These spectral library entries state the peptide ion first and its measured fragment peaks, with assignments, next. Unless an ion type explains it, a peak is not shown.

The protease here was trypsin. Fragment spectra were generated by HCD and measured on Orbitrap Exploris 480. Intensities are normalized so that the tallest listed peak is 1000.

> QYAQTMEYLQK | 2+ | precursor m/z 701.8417
101.071 : 473 [a1] / 129.103 : 464 [y1-H2O] / 136.076 : 449 [immonium Y] / 147.113 : 393 [y1] / 257.163 : 292 [y2-H2O] /
258.146 : 436 [y2-NH3] / 264.135 : 817 [a2] / 275.172 : 482 [y2] / 292.131 : 337 [b2] / 346.144 : 253 [b3-NH3] /
363.168 : 388 [b3] / 388.257 : 391 [y3] / 511.754 : 153 [y8-H2O(2+)] / 551.316 : 413 [y4] / 575.254 : 147 [b5-NH3] /
680.365 : 426 [y5] / 811.403 : 408 [y6] / 834.354 : 233 [b7-H2O] / 912.452 : 1000 [y7] / 1023.495 : 370 [y8-NH3] /
1040.513 : 388 [y8] / 1111.546 : 925 [y9]
Conf.: 99%

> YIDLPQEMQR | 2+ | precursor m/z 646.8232
104.053 : 34 [immonium M] / 136.076 : 427 [immonium Y] / 175.120 : 51 [y1] / 201.125 : 44 [ID-CO internal] / 226.121 : 16 [PQ internal] /
229.120 : 28 [ID internal] / 249.161 : 519 [a2] / 277.156 : 163 [b2] / 342.205 : 11 [IDL internal] / 355.164 : 18 [PQE internal] /
392.184 : 488 [b3] / 394.692 : 124 [y6(2+)] / 434.221 : 35 [y3] / 451.236 : 26 [y7(2+)] / 477.273 : 38 [a4] /
505.269 : 14 [b4] / 563.262 : 26 [y4] / 691.317 : 45 [y5] / 770.367 : 14 [y6-H2O] / 771.351 : 40 [y6-NH3] /
788.377 : 1000 [y6] / 884.429 : 11 [y7-NH3] / 901.462 : 192 [y7] / 999.470 : 16 [y8-NH3] / 1016.489 : 652 [y8] /
1129.577 : 33 [y9]
Conf.: 99%

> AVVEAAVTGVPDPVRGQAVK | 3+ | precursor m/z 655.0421
129.103 : 382 [y1-H2O] / 143.119 : 556 [a2] / 147.114 : 129 [y1] / 171.114 : 601 [b2] / 201.125 : 183 [VT internal] /
229.118 : 212 [VE internal] / 258.148 : 100 [VTG internal] / 270.184 : 140 [b3] / 272.126 : 116 [EAA internal] / 300.157 : 245 [VEA internal] /
329.182 : 86 [AVTG internal] / 399.225 : 112 [b4] / 427.766 : 286 [y8(2+)] / 470.268 : 190 [b5] / 533.807 : 719 [y10(2+)] /
541.304 : 133 [b6] / 611.853 : 235 [y12(2+)] / 662.377 : 578 [y13(2+)] / 711.910 : 266 [y14(2+)] / 747.428 : 299 [y15(2+)] /
782.949 : 349 [y16(2+)] / 783.451 : 371 [y16(2+) iso1] / 838.467 : 101 [y17-H2O(2+)] / 847.475 : 239 [y17(2+)] / 847.972 : 289 [y17(2+) iso1] /
854.527 : 545 [y8] / 897.000 : 166 [y18(2+)] / 1066.608 : 1000 [y10] / 1222.692 : 135 [y12] / 1323.737 : 146 [y13]
Conf.: 99%

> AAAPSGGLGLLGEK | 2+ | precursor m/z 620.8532
115.087 : 82 [a2] / 129.103 : 24 [y1-H2O] / 141.103 : 44 [AP-CO internal] / 143.082 : 291 [b2] / 147.114 : 27 [y1] /
157.098 : 52 [PS-CO internal] / 169.098 : 90 [AP internal] / 185.093 : 81 [PS internal] / 214.120 : 96 [b3] / 228.136 : 11 [GGL internal] /
238.119 : 11 [APS-H2O internal] / 256.131 : 38 [APS internal] / 276.156 : 11 [y2] / 299.136 : 14 [PSGG internal] / 327.168 : 18 [AAPS internal] /
333.179 : 61 [y3] / 412.218 : 18 [PSGGL internal] / 446.265 : 46 [y4] / 456.761 : 14 [y10-H2O(2+)] / 514.294 : 1000 [y11(2+)] /
549.814 : 102 [y12(2+)] / 559.346 : 18 [y5] / 616.370 : 95 [y6] / 729.456 : 28 [y7] / 786.481 : 51 [y8] /
843.497 : 226 [y9] / 912.509 : 32 [y10-H2O] / 930.527 : 470 [y10] / 1009.572 : 18 [y11-H2O] / 1027.578 : 465 [y11] /
1098.620 : 47 [y12]
Conf.: 99%

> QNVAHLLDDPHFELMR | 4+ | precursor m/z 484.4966
101.072 : 58 [a1] / 110.072 : 288 [immonium H] / 120.081 : 22 [immonium F] / 175.120 : 62 [y1] / 207.125 : 89 [PH-CO internal] /
209.105 : 82 [AH internal] / 225.100 : 29 [b2-H2O] / 226.083 : 53 [b2-NH3] / 229.121 : 22 [LD internal] / 231.062 : 26 [DD internal] /
235.120 : 326 [PH internal] / 243.109 : 23 [b2] / 251.152 : 32 [HL internal] / 266.636 : 69 [b5-H2O(2+)] / 306.161 : 27 [y2] /
308.174 : 44 [VAH internal] / 322.188 : 46 [AHL internal] / 323.180 : 72 [b6-H2O(2+)] / 325.155 : 30 [b3-NH3] / 344.149 : 31 [LDD internal] /
379.721 : 35 [b7-H2O(2+)] / 395.206 : 52 [b4-H2O] / 416.713 : 530 [y6(2+)] / 419.248 : 68 [y3] / 437.236 : 71 [b8-H2O(2+)] /
456.235 : 76 [y7-H2O(2+)] / 465.239 : 1000 [y7(2+)] / 494.748 : 232 [b9-H2O(2+)] / 522.753 : 30 [y8(2+)] / 532.265 : 114 [b5-H2O] /
533.255 : 106 [b5-NH3] / 548.289 : 191 [y4] / 580.266 : 81 [y9(2+)] / 636.808 : 53 [y10(2+)] / 645.349 : 25 [b6-H2O] /
646.337 : 102 [b6-NH3] / 693.354 : 69 [y11(2+)] / 695.358 : 653 [y5] / 832.419 : 132 [y6] / 989.474 : 60 [b9-NH3]
Conf.: 99%